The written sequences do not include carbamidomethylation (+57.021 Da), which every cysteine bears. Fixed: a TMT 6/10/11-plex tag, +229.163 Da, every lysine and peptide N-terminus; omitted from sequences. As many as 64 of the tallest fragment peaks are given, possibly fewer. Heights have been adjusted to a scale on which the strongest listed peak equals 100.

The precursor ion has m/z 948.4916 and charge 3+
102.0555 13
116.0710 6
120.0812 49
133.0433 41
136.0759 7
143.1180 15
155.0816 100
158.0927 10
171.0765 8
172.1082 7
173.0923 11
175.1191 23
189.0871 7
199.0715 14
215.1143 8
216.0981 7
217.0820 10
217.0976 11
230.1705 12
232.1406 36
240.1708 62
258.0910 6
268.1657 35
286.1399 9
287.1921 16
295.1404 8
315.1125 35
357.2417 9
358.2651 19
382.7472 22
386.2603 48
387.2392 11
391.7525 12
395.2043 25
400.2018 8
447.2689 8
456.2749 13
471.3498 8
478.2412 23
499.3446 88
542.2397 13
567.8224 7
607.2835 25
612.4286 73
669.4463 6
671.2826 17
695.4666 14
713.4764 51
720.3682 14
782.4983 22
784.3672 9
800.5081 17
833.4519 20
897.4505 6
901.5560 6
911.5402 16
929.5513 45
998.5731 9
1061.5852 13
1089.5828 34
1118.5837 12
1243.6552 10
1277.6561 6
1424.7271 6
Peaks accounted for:
| m/z | ion |
|---|---|
| 175.1191 | y1 +R |
| 232.1406 | y2 +G |
| 395.2043 | y3 +Y |
| 542.2397 | y4 +M(+15.99) |
| 671.2826 | y5 +E |
| 784.3672 | y6 +L |
| 897.4505 | y7 +L |
| 287.1921 | b1 +G |
| 386.2603 | b2 +V |
| 499.3446 | b3 +I |
| 612.4286 | b4 +L |
| 713.4764 | b5 +T |
| 800.5081 | b6 +S |
| 929.5513 | b7 +E |
| 1089.5828 | b8 +C |
| 1243.6552 | b10 +PG |
| 158.0927 | y1-NH3 |
| 215.1143 | y2-NH3 |
| 478.2412 | y4-CH4SO |
| 607.2835 | y5-CH4SO |
| 720.3682 | y6-CH4SO |
| 833.4519 | y7-CH4SO |
| 1118.5837 | y10-CH4SO |
| 695.4666 | b5-H2O |
| 782.4983 | b6-H2O |
| 911.5402 | b7-H2O |
| 358.2651 | a2 |
| 471.3498 | a3 |
| 901.5560 | a7 |
| 1061.5852 | a8 |
| 155.0816 | int PG |
| 171.0765 | int TS-H2O |
| 189.0871 | int TS |
| 199.0715 | int SE-H2O |
| 216.0981 | int SAG |
| 217.0820 | int SE |
| 258.0910 | int CP |
| 268.1657 | int PGI |
| 286.1399 | int GLD |
| 315.1125 | int CPG |
| 102.0555 | Imm-E |
| 120.0812 | Imm-F |
| 133.0433 | Imm-C(cam) |
| 136.0759 | Imm-Y |
| 230.1705 | tag ion |
Sequence: GVILTSECPGIFSAGLDLLEM(+15.99)YGR
How sure: 0.99
PTMs: oxidation on M21; Formula: C123[13C]4H204N29[15N]O39S2; Calculated monoisotopic mass: 2842.4448 Da; Matched intensity: 82%; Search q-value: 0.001; Observed mass: 2842.453 Da; Order taken from the database: P9-G10, I11-D17

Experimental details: Taxon: Mus musculus. Sample details: strain: C57BL/6 background; material: tibialis anterior muscle; health: mixed: healthy and Duchenne muscular dystrophy models; multiplexed genotypes: wild type, mdx, mdx52 (3 mice each); fraction: IEF fraction 26. The sample was digested using trypsin. MS2 spectra: HCD, acquired on Q Exactive.